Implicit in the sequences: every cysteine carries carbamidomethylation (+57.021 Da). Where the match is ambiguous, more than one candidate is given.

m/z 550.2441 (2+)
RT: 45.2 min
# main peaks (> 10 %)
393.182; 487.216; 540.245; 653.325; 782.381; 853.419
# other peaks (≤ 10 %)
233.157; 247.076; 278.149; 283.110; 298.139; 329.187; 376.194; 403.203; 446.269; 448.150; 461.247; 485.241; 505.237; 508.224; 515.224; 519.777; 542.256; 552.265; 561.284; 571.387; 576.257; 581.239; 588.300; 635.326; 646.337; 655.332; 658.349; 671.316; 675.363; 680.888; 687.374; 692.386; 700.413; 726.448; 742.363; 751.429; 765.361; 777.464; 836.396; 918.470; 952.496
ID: DMAELFDMK
ID confidence: 99%
Molecular formula: C47H74N10O16S2; Theoretical neutral mass: 1098.4726 Da; Error: +1.0 ppm; Cleavages seen: 6 of 8; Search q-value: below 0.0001; Measured neutral mass: 1098.474 Da; Residues the ladder does not order: D1-M2, M8-K9
Peak annotations:
- y2 +MK, 278.15
- y3 +D, 393.18
- y4 +F, 540.25
- y5 +L, 653.33
- y6 +E, 782.38
- y7 +A, 853.42
- b2 +DM, 247.08
- y5-H2O, 635.33
- y6-NH3, 765.36
- y7-NH3, 836.40

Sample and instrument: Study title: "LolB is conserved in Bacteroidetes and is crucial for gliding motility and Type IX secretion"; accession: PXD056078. The origin of the sample is Flavobacterium johnsoniae. Digested with trypsin. Acquisition instrument: timsTOF Pro.